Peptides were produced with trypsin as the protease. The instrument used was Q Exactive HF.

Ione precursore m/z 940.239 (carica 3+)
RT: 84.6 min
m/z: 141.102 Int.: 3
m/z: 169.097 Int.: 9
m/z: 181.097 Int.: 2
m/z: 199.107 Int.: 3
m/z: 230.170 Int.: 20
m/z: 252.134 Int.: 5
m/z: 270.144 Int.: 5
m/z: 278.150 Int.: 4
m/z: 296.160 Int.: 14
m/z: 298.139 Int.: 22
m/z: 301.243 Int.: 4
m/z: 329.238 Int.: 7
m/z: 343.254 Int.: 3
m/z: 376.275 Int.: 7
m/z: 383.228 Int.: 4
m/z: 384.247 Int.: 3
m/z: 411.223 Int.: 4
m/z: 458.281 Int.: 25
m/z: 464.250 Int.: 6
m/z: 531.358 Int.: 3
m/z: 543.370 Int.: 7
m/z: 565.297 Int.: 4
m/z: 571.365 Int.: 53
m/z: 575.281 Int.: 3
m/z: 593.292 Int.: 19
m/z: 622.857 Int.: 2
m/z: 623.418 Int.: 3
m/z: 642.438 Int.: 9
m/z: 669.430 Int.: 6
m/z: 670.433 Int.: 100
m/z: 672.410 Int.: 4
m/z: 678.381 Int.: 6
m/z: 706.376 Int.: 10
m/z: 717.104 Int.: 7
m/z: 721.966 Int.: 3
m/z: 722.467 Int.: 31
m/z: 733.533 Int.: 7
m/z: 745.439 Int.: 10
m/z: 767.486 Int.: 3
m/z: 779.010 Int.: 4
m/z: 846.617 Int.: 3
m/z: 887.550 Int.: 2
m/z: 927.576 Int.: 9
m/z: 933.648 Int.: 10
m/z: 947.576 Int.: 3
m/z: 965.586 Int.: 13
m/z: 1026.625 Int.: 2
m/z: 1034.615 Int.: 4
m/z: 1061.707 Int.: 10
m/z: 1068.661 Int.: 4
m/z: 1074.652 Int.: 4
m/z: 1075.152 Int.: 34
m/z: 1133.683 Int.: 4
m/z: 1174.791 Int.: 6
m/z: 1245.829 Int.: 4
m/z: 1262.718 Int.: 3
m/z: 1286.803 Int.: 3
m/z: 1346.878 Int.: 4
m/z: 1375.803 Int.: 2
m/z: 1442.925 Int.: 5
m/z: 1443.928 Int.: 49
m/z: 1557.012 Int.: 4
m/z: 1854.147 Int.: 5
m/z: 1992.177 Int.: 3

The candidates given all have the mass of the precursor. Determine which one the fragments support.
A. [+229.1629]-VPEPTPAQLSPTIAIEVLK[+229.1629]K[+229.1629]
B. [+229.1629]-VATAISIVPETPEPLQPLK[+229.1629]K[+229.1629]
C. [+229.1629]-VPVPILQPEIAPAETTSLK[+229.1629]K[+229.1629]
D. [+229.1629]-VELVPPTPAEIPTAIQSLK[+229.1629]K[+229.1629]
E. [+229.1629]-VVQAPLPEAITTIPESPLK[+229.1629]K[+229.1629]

Option D, [+229.1629]-VELVPPTPAEIPTAIQSLK[+229.1629]K[+229.1629]. The b and y ions that match come to 4 for A, 4 for B, 5 for C, 27 for D and 4 for E.

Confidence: 0.99
Labelled peaks: 141.10: int PA-CO | 169.10: int PA | 181.10: int PT-H2O | 199.11: int PT | 230.17: whole tag | 252.13: int TPA-H2O | 270.14: int TPA | 278.15: int PPT-H2O | 296.16: int PPT | 298.14: int PAE | 301.24: a1 | 329.24: b1 | 376.28: y1 | 383.23: int IPTA | 411.22: int PAEI | 458.28: b2 | 464.25: int PPTPA | 531.36: y5(2+) | 543.37: a3 | 571.37: b3 | 593.29: int PPTPAE | 623.42: y7(2+) | 642.44: a4 | 670.43: b4 | 722.47: y9(2+) | 733.53: y2 | 767.49: b5 | 779.01: y10(2+) | 846.62: y3 | 927.58: y13(2+) | 933.65: y4 | 947.58: b7-H2O | 965.59: b7 | 1026.63: y15(2+) | 1061.71: y5 | 1075.15: y16(2+) | 1133.68: b9 | 1174.79: y6 | 1245.83: y7 | 1262.72: b10 | 1346.88: y8 | 1375.80: b11 | 1443.93: y9 | 1557.01: y10 | 1854.15: y13